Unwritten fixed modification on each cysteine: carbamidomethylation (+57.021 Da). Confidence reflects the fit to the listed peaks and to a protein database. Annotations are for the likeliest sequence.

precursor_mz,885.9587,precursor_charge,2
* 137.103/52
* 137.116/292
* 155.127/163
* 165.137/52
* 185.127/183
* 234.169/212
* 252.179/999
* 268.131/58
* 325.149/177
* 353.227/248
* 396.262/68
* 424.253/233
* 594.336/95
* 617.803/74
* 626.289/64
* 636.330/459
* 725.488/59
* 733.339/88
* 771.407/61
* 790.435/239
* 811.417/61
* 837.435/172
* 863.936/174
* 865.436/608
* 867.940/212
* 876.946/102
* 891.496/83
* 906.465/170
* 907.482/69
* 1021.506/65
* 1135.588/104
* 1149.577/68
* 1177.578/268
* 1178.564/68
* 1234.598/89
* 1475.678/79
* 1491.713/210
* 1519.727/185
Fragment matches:
155.127: y1+ +K(+8.01)
252.179: y2+ +P
353.227: y3+ +T
594.336: y6+ +GPS
906.465: y9+ +PSQ
1135.588: y11+ +TQ
424.253: b4+
636.330: b6+ +PD
865.436: b8+ +TQ
1177.578: b11+ +PSQ
1234.598: b12+ +G
617.803: b12++
1519.727: b15+ +PST
137.116: y1-H2O+
234.169: y2-H2O+
1149.577: a11+
876.946: parent-H2O++
Shortlist:
- R(+10.01)GSLPDTQPSQGPSTPK(+8.01) (99%)
Monoisotopic mass: 1769.9027 Da
Error: +0.1 ppm
Bond coverage: 8 of 16
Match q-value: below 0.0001
Species: Homo sapiens
Measured neutral mass: 1769.903 Da

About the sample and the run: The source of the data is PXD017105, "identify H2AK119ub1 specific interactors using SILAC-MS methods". Taxonomy: Homo sapiens. The study seeks nuclear proteins that bind specifically to nucleosomes carrying H2A lysine 119 monoubiquitination. Immobilised unmodified H2A or H2AK119ub1 mononucleosomes were incubated with SILAC light or heavy 293T nuclear extracts, and the pull-downs were combined and analysed in forward and label-swapped reverse experiments, each in duplicate. Recorded for this sample: strain: HEK293T; material: nuclear extract pull-down; extract: mononucleosome pull-down, in-gel digest; bait: H2AK119ub1 mononucleosome and unmodified H2A mononucleosome mixed. The digesting enzyme was trypsin. The fragmentation method was HCD, and the measurements were made on Q Exactive.